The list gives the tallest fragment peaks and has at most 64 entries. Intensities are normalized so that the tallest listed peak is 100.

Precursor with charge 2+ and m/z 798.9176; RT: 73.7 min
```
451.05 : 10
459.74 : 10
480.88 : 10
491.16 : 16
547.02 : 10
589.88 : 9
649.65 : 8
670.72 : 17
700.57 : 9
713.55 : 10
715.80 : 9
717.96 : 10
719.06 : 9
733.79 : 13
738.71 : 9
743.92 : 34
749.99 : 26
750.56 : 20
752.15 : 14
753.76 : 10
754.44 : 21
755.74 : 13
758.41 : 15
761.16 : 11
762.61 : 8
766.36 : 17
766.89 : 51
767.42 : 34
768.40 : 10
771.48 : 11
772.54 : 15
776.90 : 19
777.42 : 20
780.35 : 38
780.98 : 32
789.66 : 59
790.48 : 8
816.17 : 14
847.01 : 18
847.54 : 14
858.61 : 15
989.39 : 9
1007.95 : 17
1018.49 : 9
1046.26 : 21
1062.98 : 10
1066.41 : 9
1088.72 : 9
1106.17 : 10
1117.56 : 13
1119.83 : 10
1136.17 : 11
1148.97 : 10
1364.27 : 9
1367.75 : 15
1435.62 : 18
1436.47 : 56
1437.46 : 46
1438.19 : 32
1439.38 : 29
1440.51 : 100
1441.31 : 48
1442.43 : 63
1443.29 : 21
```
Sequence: (+304.21)-GEVQEAQAAFSR
ID confidence: probable
Precursor mass error: -1.4 ppm | Matched intensity: 10% | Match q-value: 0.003 | Residues whose order the peaks leave open: G1-E2, V3-E5, A6-Q7, A8-R12
Fragment matches: 789.66 precursor-H2O++; 749.99 y7; 1046.26 b7; 491.16 b2; 1106.17 y10

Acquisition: Organism of origin: Bacillus phage SPO1. The sample: material: phage-infected cell lysate; extract: soluble protein after heat treatment (PISA); multiplexed conditions: buffer control, 3′3′-cGAMP 200 µM, 3′3′-cGG 200 µM; heat gradient 48–58 °C. The proteins had been digested by trypsin. MS instrument: Orbitrap Eclipse | fragmentation: CID. Expect fragment mass errors of up to 0.5 m/z.